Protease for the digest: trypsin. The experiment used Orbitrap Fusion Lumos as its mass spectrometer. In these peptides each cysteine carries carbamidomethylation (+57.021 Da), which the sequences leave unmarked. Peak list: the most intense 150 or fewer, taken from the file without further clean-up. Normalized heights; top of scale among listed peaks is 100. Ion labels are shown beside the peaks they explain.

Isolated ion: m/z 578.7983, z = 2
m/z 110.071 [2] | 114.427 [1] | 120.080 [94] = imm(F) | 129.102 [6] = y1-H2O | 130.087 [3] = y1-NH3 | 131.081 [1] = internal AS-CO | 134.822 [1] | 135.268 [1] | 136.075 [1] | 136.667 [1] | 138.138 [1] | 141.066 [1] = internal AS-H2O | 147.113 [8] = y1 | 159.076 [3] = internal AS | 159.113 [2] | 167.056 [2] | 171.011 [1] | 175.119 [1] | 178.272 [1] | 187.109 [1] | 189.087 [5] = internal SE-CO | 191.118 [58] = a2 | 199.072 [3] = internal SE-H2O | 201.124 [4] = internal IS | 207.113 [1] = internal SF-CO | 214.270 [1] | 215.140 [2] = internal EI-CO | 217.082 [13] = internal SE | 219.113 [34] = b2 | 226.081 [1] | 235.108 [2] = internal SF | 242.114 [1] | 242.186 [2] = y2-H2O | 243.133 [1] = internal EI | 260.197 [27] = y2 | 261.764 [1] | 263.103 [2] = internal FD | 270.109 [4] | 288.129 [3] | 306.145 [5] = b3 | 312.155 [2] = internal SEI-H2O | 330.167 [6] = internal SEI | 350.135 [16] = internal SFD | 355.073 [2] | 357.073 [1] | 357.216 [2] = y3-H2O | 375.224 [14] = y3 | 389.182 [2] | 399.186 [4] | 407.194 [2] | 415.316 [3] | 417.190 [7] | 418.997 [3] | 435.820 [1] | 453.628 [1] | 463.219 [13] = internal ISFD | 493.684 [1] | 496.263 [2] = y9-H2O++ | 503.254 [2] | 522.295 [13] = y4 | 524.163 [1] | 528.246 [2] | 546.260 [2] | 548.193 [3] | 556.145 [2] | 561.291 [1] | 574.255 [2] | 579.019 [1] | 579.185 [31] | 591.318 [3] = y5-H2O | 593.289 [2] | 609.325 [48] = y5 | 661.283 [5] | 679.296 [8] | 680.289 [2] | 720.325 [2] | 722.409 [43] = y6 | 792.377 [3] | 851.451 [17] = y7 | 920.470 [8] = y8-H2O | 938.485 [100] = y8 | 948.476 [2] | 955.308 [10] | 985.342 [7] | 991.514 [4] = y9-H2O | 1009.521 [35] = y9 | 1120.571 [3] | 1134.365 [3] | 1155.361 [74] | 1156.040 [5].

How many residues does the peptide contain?
Its length is 10 residues.

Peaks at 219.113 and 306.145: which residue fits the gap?
The interval measures 87.032 and matches serine (S), residue mass 87.032.

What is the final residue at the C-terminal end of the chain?
K (lysine).

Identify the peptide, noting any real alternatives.
FASEISFDLK
Confidence: 0.99

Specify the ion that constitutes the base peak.
The peak at m/z 938.485 is y8: the last 8 residues (SEISFDLK), charge 1+.

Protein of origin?
Uncharacterized protein (g.27274, A0A1B6FCZ9, Cuerna arida), residues 64 to 73.

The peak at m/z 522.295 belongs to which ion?
The ion y4 gives the peak at m/z 522.295; it corresponds to the last 4 residues (FDLK), charge 1+.

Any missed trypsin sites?
No, none.